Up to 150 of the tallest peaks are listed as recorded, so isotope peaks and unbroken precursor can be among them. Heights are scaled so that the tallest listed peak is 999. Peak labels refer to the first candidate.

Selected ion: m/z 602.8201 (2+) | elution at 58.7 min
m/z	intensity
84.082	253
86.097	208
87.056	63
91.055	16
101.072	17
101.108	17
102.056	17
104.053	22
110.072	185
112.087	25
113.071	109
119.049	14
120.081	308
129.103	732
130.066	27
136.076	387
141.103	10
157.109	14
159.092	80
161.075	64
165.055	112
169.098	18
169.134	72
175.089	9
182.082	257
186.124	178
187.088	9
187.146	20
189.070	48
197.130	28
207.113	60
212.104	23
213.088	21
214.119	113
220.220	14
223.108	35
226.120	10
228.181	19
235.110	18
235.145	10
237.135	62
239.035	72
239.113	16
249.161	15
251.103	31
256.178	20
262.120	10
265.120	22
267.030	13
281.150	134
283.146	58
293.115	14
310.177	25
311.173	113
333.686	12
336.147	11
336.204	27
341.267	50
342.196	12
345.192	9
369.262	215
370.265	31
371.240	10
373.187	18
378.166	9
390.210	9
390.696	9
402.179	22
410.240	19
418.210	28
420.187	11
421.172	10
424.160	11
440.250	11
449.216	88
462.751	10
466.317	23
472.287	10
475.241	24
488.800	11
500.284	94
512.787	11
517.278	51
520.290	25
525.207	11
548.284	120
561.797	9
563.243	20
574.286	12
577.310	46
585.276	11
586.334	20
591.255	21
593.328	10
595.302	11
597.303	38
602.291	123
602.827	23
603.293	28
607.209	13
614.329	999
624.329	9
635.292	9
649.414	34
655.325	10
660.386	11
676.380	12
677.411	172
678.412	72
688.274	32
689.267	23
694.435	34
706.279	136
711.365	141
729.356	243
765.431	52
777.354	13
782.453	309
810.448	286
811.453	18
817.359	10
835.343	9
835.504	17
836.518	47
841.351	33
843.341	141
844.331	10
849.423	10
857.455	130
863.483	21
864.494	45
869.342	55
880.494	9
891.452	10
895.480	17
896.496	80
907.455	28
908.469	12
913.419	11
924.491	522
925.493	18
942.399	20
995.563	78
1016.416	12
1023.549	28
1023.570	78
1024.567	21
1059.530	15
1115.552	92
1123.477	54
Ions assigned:
| m/z | ion |
|---|---|
| 182.082 | y(1) |
| 281.150 | y(2) |
| 371.240 | b(3) |
| 500.284 | b(4) |
| 614.329 | b(5) |
| 810.448 | b(7) |
| 924.491 | b(8) |
| 462.751 | b(8) 2+ |
| 378.166 | y(3)-NH3 |
| 574.286 | y(5)-NH3 |
| 597.303 | b(5)-NH3 |
| 472.287 | a(4) |
| 586.334 | a(5) |
| 782.453 | a(7) |
| 896.496 | a(8) |
| 311.173 | NPV internal |
| 410.240 | PVNV internal |
| 86.097 | imm L/I |
| 87.056 | imm N |
| 102.056 | imm E |
| 112.087 | imm R-NH3 |
| 136.076 | imm Y |
| 811.453 | b(7) isotope |
| 925.493 | b(8) isotope |
Shortlist:
  RTLENPVNVY (confidence 0.99)
Modified residues: none; Molecular formula: C53H85N15O17; Monoisotopic mass: 1203.6248 Da; Precursor mass error: +0.7 ppm; Intensity explained: 37%; Bonds covered: 6 of 9; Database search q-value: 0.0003; Protein match: Protein transport protein Sec16A (SEC16A, O15027); Species: Homo sapiens

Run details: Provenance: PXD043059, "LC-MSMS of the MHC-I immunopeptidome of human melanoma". Derived from Homo sapiens. The sample: extract: MHC class I immunoprecipitated peptides. A protease was not used on the sample before the peptides were measured. Spectrometer: orbitrap.